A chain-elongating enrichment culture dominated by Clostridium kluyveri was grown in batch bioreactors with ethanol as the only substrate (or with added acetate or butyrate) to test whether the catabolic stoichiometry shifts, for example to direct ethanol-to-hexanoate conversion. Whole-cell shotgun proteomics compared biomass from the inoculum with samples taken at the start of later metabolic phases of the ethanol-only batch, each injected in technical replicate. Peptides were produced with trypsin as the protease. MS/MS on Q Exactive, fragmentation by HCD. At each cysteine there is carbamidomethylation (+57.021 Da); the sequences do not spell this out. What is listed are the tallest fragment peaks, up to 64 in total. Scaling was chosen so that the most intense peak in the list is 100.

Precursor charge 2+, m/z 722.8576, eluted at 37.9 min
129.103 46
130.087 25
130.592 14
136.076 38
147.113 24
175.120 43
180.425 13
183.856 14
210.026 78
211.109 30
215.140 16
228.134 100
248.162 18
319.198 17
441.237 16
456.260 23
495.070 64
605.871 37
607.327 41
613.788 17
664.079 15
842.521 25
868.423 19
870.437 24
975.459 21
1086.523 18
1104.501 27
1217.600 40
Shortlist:
1) VQIEEENFHATK (prob. 0.99)
Modifications: none
Precursor mass error: +0.9 ppm
Share of listed intensity explained: 43%
Bond coverage: 7 of 11
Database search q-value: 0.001
Order not shown by the fragments: V1-Q2, E5-F8
Peaks accounted for:
m/z 129.10: y1-H2O
m/z 130.09: y1-NH3
m/z 147.11: y1
m/z 211.11: b2-NH3
m/z 228.13: b2
m/z 248.16: y2
m/z 319.20: y3
m/z 456.26: y4
m/z 975.46: y8
m/z 1104.50: y9
m/z 1217.60: y10